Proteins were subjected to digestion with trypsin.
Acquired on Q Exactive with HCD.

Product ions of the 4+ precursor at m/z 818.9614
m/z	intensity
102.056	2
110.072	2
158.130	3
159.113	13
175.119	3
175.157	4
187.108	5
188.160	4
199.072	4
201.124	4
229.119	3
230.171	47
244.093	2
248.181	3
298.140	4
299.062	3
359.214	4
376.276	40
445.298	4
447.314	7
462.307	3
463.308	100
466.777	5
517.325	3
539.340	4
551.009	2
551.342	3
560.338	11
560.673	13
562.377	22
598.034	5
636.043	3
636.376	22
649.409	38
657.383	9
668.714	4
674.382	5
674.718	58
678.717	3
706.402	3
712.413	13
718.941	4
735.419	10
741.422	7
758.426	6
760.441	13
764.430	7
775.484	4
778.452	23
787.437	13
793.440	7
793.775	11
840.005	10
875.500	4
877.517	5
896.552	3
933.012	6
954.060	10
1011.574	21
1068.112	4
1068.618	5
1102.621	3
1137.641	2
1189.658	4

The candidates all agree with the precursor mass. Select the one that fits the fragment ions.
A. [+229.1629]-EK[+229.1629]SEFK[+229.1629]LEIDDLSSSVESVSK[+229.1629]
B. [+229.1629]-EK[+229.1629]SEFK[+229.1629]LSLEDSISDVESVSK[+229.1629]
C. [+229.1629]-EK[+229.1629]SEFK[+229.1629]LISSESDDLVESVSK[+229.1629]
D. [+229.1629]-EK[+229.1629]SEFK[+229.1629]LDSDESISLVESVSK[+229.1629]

Final answer: A, [+229.1629]-EK[+229.1629]SEFK[+229.1629]LEIDDLSSSVESVSK[+229.1629]. Match counts for b and y ions: 22 for A, 11 for B, 11 for C and 11 for D.

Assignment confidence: 99%
Labelled peaks: 376.276 (y1), 463.308 (y2), 562.377 (y3), 649.409 (y4), 778.452 (y5), 877.517 (y6), 359.214 (b1), 466.777 (b4^2), 718.941 (b6^2), 775.484 (b7^2), 517.325 (b7^3), 840.005 (b8^2), 560.338 (b8^3), 896.552 (b9^2), 598.034 (b9^3), 954.060 (b10^2), 636.376 (b10^3), 1011.574 (b11^2), 674.718 (b11^3), 1068.112 (b12^2), 712.413 (b12^3), 741.422 (b13^3), 445.298 (y2-H2O), 760.441 (y5-H2O), 1102.621 (b13-H2O^2), 1189.658 (b15-H2O^2), 159.113 (int. SV-CO), 187.108 (int. SV), 201.124 (int. LS), 229.119 (int. ID), 102.056 (imm. E), 230.171 (cleaved tag), 560.673 (b8^3 M+1), 1068.618 (b12^2 M+1)